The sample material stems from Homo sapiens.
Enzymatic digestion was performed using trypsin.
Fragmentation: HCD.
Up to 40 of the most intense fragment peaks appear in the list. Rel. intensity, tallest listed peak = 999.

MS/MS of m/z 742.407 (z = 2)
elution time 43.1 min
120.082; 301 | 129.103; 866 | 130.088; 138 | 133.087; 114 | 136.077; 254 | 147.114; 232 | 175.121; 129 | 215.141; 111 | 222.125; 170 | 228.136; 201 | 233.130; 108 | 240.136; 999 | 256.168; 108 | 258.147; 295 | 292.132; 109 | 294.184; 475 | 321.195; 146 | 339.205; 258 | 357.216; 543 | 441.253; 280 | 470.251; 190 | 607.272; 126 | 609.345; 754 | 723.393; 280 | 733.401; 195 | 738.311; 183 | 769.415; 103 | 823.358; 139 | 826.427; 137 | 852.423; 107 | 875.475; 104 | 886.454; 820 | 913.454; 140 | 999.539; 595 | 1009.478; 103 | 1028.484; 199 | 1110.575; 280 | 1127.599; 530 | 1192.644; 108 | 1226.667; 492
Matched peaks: y1 147.114, y2 294.184, y3 441.253, y5 609.345, y6 723.393, y7 886.454, y8 999.539, y9 1127.599, y10 1226.667, b2 258.147, b3 357.216, b7 875.475, y1-H2O 129.103, y1-NH3 130.088, y9-NH3 1110.575, b2-H2O 240.136, b3-H2O 339.205, parent-H2O++ 733.401, internal VQ 228.136, immonium F 120.082, immonium Y 136.077
Likeliest peptide: EKVQIYNPAFFK
Reliability: 99%
Explained intensity: 78% | Bonds covered: 9 of 11 | Organism: Homo sapiens | Residues the ladder does not order: E1-K2, P8-A9